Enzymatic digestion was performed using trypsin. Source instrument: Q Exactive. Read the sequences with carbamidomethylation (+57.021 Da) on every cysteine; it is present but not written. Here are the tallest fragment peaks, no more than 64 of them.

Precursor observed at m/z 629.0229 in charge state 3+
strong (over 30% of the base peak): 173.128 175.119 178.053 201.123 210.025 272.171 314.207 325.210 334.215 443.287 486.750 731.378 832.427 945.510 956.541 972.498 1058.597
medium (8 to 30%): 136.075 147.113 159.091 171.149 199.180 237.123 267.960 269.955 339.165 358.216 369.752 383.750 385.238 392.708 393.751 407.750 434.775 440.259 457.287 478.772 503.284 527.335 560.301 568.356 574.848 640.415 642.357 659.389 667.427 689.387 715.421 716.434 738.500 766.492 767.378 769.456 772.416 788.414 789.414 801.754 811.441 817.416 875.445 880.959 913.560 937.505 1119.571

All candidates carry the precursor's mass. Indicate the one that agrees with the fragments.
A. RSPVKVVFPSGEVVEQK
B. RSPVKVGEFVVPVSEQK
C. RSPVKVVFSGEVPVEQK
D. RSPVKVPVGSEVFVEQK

A

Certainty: 0.99
Annotation: 147.113 = y(1)+, 503.284 = y(4)+, 788.414 = y(7)+, 875.445 = y(8)+, 972.498 = y(9)+, 486.750 = y(9)++, 1119.571 = y(10)+, 440.259 = b(4)+, 568.356 = b(5)+, 667.427 = b(6)+, 334.215 = b(6)++, 766.492 = b(7)+, 383.750 = b(7)++, 913.560 = b(8)+, 457.287 = b(8)++, 642.357 = b(12)++, 325.210 = b(6)-H2O++, 738.500 = a(7)+